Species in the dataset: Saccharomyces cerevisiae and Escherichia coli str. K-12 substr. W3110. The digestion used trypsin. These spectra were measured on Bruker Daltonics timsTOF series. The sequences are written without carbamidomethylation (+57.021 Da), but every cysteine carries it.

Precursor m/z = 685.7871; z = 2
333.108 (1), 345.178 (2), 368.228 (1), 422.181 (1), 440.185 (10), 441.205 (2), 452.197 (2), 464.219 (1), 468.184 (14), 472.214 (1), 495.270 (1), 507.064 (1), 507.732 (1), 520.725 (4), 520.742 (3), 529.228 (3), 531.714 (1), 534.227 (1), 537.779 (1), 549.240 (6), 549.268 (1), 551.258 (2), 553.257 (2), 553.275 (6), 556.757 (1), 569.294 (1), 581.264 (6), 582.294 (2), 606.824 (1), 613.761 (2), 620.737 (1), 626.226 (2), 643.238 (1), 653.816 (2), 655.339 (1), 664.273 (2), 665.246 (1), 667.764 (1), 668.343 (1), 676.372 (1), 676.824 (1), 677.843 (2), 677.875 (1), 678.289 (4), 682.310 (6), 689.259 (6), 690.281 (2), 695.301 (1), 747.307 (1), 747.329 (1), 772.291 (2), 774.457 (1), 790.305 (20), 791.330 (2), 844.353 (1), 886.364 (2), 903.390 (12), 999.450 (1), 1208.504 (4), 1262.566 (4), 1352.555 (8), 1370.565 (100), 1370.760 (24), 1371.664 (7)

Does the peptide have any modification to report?
No modification to report.

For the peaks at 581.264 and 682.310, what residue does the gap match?
gap=101.046; residue=threonine (T); residue mass=101.048

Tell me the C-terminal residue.
Arginine (R)

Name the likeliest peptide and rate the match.
SGEGHITCGHCR [0.99]

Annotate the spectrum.
p = 1370.565, y6 = 790.305, b5 = 468.184, y7 = 903.390, a5 = 440.185, y9++ = 549.240, b7 = 682.310, y5 = 689.259, b6 = 581.264, a6 = 553.275, y8++ = 520.725, y10-H2O = 1208.504, y4 = 529.228, y7++ = 452.197, y6-H2O = 772.291, y7-NH3 = 886.364, y10++ = 613.761, y3 = 472.214

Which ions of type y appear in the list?
y3, y4, y5, y6, y7, y8, y9 and y10.